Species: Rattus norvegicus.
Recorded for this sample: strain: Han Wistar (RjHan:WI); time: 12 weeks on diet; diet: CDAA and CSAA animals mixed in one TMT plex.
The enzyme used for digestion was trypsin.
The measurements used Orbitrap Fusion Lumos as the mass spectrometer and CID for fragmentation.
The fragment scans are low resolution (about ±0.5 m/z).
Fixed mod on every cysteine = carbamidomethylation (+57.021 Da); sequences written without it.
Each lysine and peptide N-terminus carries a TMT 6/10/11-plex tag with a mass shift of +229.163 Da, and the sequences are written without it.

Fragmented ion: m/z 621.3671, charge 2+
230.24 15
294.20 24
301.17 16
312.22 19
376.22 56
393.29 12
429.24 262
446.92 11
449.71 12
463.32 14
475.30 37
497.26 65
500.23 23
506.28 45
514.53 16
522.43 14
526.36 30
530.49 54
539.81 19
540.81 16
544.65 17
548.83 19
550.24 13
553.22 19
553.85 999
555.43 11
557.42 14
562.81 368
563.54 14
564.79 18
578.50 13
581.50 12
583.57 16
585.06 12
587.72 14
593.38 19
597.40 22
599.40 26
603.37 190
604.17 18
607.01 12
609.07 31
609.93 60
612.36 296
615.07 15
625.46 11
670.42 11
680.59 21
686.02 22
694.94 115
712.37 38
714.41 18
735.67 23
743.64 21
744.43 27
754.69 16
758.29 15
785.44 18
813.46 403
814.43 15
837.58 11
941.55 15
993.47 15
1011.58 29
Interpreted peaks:
* 429.24 = y4
* 526.36 = b3
* 597.40 = a4
* 599.40 = y6-H2O
* 612.36 = p-H2O 2+
* 712.37 = b5
* 813.46 = b6
* 814.43 = b6 13C
* 1011.58 = b8
Candidate: APQVSTPTLV
Assignment confidence: 99%
Lower-ranked matches: nothing close
Modified residues: only the fixed ones
Elemental formula: C53[13C]4H97N12[15N]O17
Calculated monoisotopic mass: 1240.7230 Da
Mass error: -2.7 ppm
Matched intensity: 29%
Bond coverage: 4 of 9
Source protein: Albumin (Alb, P02770)
Position in protein: 439-448
Species: Rattus norvegicus
Specificity: one end was not made by the enzyme